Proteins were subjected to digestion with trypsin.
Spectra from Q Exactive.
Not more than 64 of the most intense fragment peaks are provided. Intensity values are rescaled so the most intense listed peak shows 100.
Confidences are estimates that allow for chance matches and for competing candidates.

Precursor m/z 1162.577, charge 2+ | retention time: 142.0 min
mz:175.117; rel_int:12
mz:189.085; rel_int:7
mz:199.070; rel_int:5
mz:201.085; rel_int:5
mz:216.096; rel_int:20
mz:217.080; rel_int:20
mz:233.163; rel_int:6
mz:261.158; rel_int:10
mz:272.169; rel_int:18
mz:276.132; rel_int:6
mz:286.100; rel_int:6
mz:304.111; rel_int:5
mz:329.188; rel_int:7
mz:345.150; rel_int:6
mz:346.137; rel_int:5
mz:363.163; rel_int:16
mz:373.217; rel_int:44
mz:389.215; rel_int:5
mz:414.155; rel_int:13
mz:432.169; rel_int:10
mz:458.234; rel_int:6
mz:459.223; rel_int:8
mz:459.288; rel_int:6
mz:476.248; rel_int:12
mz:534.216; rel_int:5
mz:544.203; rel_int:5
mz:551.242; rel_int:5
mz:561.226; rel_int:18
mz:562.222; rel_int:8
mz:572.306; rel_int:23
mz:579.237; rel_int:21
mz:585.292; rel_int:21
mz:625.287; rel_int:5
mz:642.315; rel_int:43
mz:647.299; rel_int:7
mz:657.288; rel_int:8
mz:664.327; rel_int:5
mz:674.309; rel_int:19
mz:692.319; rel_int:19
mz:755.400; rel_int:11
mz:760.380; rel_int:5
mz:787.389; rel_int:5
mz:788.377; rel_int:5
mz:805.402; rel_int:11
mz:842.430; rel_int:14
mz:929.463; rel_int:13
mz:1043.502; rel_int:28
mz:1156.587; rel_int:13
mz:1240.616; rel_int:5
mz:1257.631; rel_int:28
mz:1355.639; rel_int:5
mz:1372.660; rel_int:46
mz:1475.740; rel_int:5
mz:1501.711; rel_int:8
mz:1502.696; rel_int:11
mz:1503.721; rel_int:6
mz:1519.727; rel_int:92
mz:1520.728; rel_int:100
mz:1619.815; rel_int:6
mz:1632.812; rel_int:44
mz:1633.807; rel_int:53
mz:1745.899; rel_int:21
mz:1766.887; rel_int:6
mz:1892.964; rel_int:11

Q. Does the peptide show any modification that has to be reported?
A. No, there is none to report.

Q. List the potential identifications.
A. SESQFLIFDTLNSSLGPDTPR (0.99)

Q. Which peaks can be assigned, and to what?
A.
mz,ion
175.117,y1
189.085,a2
199.070,b2-18
216.096,internal SQ
217.080,b2
233.163,internal FL-28
261.158,internal FL
272.169,y2
276.132,internal QF
286.100,b3-18
304.111,b3
345.150,internal SQF-18
363.163,internal SQF
373.217,y3
389.215,internal QFL
414.155,b4-18
432.169,b4
476.248,internal SQFL
551.242,a5
561.226,b5-18
579.237,b5
585.292,y5
625.287,y6-17
642.315,y6
664.327,a6
674.309,b6-18
692.319,b6
755.400,y7
787.389,b7-18
788.377,b7-17
805.402,b7
842.430,y8
929.463,y9
1043.502,y10
1156.587,y11
1240.616,y12-17
1257.631,y12
1355.639,y13-17
1372.660,y13
1501.711,y14-18
1502.696,y14-17
1519.727,y14
1520.728,y14+i
1632.812,y15
1633.807,y15+i
1745.899,y16
1892.964,y17

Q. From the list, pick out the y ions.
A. y1, y2, y3, y5, y6, y7, y8, y9, y10, y11, y12, y13, y14, y15, y16 and y17.

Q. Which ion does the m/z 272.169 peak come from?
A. m/z 272.169 is y2: the last 2 residues (PR), charge 1+.

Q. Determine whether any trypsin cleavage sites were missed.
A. Missed sites: 0.

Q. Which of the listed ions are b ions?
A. b2, b3, b4, b5, b6 and b7.